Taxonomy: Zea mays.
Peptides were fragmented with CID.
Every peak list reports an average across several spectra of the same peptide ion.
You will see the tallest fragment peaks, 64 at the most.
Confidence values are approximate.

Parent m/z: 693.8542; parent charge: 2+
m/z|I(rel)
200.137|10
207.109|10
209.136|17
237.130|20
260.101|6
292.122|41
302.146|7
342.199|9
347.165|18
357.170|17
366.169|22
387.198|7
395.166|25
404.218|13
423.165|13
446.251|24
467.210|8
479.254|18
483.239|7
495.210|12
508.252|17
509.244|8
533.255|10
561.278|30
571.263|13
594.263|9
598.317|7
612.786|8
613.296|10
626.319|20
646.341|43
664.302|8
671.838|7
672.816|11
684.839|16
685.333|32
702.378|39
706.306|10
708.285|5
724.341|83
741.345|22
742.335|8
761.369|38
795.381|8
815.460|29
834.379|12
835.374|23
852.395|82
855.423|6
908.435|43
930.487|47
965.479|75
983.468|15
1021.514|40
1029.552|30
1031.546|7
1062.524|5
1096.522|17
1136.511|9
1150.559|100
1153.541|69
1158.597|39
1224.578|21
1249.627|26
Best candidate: HVELFDLETQR, 99%
Modified residues: none
Formula: C61H95N17O20
Backbone bonds with an ion: 8 of 10
Order not fixed by the main ion series: T9-R11
Labelled peaks:
m/z 1150.559: y9
m/z 908.435: y7
m/z 646.341: y5
m/z 1021.514: y8
m/z 761.369: y6
m/z 685.333: precursor-NH3++
m/z 1249.627: y10
m/z 366.169: b3
m/z 741.345: b6
m/z 237.130: b2
m/z 626.319: b5
m/z 479.254: b4
m/z 209.136: a2
m/z 684.839: precursor-H2O++
m/z 983.468: b8
m/z 404.218: y3
m/z 533.255: y4
m/z 342.199: int VEL
m/z 598.317: a5